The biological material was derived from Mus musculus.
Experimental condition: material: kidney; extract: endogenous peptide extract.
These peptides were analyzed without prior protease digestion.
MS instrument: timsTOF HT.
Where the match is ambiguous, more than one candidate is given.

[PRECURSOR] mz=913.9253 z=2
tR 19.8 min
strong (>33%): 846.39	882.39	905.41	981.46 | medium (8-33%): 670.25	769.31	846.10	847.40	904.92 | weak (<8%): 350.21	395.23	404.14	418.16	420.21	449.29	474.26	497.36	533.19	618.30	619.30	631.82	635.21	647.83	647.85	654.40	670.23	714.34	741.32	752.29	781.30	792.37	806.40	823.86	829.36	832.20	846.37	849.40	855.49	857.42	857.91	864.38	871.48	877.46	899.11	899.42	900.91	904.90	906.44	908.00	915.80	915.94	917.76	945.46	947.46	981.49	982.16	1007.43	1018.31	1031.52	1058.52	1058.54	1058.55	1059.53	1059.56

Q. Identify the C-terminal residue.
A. N, that is, asparagine.

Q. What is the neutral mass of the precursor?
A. 1825.836 Da, where the mass equals 2 times (m/z − 1.00728).

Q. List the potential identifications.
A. (+42.01)-SSSNDHVLVPMSQRNN
P(correct): 99%

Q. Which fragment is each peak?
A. int(SSND) = 404.14, b4 = 418.16, int(HVLV) = 449.29, b5 = 533.19, y5 = 618.30, y11^2 = 647.83, b6 = 670.25, int(PMSQRN) = 714.34, a7 = 741.32, b7-17 = 752.29, b7 = 769.31, y7-17 = 829.36, y7 = 846.39, y15^2 = 849.40, b8-18 = 864.38, b8 = 882.39, prec-18^2 = 904.92, prec-17^2 = 905.41, y8 = 945.46, b9 = 981.46, y9 = 1058.54, y9 M+1 = 1059.53

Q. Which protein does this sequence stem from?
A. Broad substrate specificity ATP-binding cassette transporter ABCG2 (Abcg2, Q7TMS5), residues 2 to 17.

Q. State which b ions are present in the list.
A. b4, b5, b6, b7, b8 and b9.